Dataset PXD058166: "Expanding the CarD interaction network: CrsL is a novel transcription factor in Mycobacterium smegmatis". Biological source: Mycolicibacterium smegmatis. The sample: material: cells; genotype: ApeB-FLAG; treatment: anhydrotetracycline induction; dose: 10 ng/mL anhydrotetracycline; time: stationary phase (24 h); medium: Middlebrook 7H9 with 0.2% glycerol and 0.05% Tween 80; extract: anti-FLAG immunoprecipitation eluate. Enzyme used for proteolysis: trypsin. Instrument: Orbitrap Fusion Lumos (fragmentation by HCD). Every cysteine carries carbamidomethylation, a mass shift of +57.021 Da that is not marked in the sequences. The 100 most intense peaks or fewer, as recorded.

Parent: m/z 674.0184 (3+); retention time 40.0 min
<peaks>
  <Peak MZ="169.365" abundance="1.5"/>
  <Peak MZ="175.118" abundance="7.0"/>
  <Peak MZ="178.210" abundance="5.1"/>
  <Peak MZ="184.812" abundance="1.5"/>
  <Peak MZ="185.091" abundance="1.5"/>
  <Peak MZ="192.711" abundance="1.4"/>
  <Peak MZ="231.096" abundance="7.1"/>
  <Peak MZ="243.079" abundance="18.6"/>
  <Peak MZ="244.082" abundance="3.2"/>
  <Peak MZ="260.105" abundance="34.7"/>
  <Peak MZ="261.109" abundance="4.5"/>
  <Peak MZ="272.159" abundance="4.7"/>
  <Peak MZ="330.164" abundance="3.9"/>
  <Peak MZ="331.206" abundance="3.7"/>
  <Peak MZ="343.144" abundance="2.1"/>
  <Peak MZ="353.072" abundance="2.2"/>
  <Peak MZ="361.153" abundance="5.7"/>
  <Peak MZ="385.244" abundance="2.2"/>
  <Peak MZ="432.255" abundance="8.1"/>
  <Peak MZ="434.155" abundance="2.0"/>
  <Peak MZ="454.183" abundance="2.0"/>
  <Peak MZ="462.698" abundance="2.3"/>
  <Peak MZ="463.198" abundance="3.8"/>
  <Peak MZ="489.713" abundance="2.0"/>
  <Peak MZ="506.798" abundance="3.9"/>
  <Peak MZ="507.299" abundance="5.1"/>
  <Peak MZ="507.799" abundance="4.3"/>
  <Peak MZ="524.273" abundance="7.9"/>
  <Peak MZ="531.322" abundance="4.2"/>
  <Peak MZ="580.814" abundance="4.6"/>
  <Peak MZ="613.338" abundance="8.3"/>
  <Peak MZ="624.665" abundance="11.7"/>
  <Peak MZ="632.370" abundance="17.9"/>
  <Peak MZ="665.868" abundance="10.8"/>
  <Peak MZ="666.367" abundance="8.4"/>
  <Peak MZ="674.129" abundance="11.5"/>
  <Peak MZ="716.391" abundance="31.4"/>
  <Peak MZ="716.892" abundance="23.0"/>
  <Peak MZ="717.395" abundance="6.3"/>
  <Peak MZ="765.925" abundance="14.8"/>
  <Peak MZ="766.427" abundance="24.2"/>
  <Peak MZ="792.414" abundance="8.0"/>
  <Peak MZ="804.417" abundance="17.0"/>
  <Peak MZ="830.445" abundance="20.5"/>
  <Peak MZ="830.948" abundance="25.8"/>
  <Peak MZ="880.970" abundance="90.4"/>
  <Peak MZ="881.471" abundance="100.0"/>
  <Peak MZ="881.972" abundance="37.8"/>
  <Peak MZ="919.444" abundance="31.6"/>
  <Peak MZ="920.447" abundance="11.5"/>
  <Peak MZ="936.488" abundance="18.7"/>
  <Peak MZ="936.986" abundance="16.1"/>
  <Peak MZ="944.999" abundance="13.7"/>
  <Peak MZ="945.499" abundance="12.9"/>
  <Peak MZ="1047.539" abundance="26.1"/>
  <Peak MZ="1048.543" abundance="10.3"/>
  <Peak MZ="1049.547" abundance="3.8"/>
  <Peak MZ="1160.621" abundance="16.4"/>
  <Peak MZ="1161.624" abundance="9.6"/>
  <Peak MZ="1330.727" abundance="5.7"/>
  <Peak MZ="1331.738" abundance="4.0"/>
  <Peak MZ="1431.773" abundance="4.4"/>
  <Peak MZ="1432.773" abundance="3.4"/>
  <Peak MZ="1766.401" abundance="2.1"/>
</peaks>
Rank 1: MQTEVTGLLKDGDTVTGVR [almost certain, 99%]
Modified residues: none; Theoretical neutral mass: 2019.0307 Da; Intensity explained: 90%; Bond coverage: 15 of 18; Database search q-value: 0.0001; Source protein: RemO protein (MSMEG_4962, A0R226); Protein positions: 126-144; Taxon: Mycolicibacterium smegmatis; Precursor neutral mass: 2019.033 Da
Peak identities:
y1	175.118
internal TE	231.096
b2-NH3	243.079
b2-NH3 iso1	244.082
b2	260.105
b2 iso1	261.109
internal TGL	272.159
internal TEV	330.164
y3	331.206
b3-H2O	343.144
b3	361.153
internal TGLL	385.244
y4	432.255
y10++	524.273
y5	531.322
y11++	580.814
y6	632.370
y13++	665.868
y13++ iso1	666.367
y14++	716.391
y14++ iso1	716.892
y14++ iso2	717.395
y15++	765.925
y15++ iso1	766.427
y8	804.417
y16++	830.445
y16++ iso1	830.948
y17++	880.970
y17++ iso1	881.471
y17++ iso2	881.972
y9	919.444
y9 iso1	920.447
y18-NH3++	936.488
y18-NH3++ iso1	936.986
y18++	944.999
y18++ iso1	945.499
y10	1047.539
y10 iso1	1048.543
y10 iso2	1049.547
y11	1160.621
y11 iso1	1161.624
y13	1330.727
y13 iso1	1331.738
y14	1431.773
y14 iso1	1432.773